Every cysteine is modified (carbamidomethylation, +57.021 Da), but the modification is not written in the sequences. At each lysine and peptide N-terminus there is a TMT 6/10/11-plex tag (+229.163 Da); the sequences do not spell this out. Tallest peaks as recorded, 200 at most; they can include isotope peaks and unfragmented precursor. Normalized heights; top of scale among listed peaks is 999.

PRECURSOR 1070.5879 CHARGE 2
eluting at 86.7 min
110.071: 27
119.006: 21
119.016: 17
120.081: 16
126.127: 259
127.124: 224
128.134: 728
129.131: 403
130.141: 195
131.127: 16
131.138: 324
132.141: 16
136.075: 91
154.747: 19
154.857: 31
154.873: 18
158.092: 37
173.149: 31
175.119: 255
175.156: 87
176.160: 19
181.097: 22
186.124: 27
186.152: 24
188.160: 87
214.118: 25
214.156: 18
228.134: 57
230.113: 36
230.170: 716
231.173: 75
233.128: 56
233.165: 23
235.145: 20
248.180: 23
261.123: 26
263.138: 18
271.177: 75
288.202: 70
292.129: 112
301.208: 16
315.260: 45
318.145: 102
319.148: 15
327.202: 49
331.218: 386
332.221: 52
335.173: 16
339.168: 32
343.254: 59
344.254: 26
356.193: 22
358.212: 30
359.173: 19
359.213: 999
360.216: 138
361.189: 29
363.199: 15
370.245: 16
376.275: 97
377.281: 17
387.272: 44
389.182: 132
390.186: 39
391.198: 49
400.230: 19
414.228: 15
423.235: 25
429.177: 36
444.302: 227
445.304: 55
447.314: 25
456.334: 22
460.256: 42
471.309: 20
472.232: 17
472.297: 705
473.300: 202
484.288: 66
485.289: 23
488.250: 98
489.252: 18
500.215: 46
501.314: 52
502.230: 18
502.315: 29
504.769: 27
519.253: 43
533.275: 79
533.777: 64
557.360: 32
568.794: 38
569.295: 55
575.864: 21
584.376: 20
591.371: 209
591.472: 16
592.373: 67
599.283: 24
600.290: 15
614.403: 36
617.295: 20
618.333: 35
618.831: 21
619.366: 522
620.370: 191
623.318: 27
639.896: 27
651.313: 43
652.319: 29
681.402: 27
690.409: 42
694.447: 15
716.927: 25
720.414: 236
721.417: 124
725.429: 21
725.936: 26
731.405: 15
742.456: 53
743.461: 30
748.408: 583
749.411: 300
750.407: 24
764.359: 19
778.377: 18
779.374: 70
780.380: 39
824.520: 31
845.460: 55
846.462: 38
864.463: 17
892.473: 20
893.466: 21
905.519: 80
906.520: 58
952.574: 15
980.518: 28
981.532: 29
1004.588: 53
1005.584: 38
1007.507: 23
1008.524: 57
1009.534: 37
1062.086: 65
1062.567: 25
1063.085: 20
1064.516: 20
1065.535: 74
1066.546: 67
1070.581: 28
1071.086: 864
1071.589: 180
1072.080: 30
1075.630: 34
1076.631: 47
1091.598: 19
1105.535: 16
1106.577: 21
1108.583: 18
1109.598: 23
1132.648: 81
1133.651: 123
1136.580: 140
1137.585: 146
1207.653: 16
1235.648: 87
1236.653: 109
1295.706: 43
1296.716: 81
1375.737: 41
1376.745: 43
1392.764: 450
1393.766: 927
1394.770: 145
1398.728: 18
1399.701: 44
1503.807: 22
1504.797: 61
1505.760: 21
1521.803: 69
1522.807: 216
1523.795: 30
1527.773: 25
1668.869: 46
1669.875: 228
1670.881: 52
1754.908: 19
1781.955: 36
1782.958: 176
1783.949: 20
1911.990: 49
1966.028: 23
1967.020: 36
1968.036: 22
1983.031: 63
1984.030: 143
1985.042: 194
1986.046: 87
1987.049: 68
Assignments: 175.119 = y1, 288.202 = y2, 387.272 = y3, 501.314 = y4, 614.403 = y5, 742.456 = y6, 905.519 = y7, 1004.588 = y8, 1075.630 = y9, 1132.648 = y10, 1295.706 = y11, 1392.764 = y12, 1521.803 = y13, 1668.869 = y14, 1781.955 = y15, 359.213 = b1, 472.297 = b2, 619.366 = b3, 748.408 = b4, 845.460 = b5, 1008.524 = b6, 1065.535 = b7, 1136.580 = b8, 1235.648 = b9, 158.092 = y1-NH3, 271.177 = y2-NH3, 370.245 = y3-NH3, 484.288 = y4-NH3, 725.429 = y6-NH3, 1375.737 = y12-NH3, 1503.807 = y13-H2O, 331.218 = a1, 444.302 = a2, 591.371 = a3, 720.414 = a4, 1108.583 = a8, 1207.653 = a9, 1070.581 = p++, 186.124 = int(NV-CO), 214.118 = int(NV), 228.134 = int(IN), 233.128 = int(PY-CO), 235.145 = int(VY-CO), 261.123 = int(PY), 263.138 = int(VY), 292.129 = int(YQ), 318.145 = int(PYG), 327.202 = int(INV), 356.193 = int(QIN), 389.182 = int(PYGA), 391.198 = int(VYQ), 488.250 = int(PYGAV), 519.253 = int(YQIN), 651.313 = int(PYGAVY), 120.081 = immonium F, 136.075 = immonium Y, 230.170 = cleaved tag, 126.127 = tag reporter, 127.124 = tag reporter, 128.134 = tag reporter, 129.131 = tag reporter, 130.141 = tag reporter, 131.138 = tag reporter, 132.141 = tag reporter isotope, 231.173 = cleaved tag isotope, 319.148 = int(PYG) isotope, 332.221 = a1 isotope, 360.216 = b1 isotope, 390.186 = int(PYGA) isotope, 445.304 = a2 isotope, 473.300 = b2 isotope, 485.289 = y4-NH3 isotope, 489.252 = int(PYGAV) isotope, 502.315 = y4 isotope, 592.373 = a3 isotope, 620.370 = b3 isotope, 652.319 = int(PYGAVY) isotope, 721.417 = a4 isotope, 743.461 = y6 isotope, 749.411 = b4 isotope, 846.462 = b5 isotope, 906.520 = y7 isotope, 1005.584 = y8 isotope, 1009.534 = b6 isotope, 1066.546 = b7 isotope, 1137.585 = b8 isotope, 1236.653 = b9 isotope, 1376.745 = y12-NH3 isotope
Proposed peptide: ELFEPYGAVYQINVLR, almost certain, 99%
Modified residues: only the fixed ones
Formula: C98[13C]4H155N22[15N]O27
Explained intensity: 65%
Bonds covered: 15 of 15
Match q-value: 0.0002
Measured neutral mass: 2139.161 Da
Residues whose order the peaks leave open: none

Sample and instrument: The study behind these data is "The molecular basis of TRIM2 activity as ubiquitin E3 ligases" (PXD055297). Species in the dataset: Homo sapiens and Mus musculus. Sample details: method: TMT isobaric labelling, high pH reversed-phase fractionation, nanoLC-MS/MS DDA; fraction: fraction 3. The digestion used trypsin. For these spectra the fragmentation method was HCD.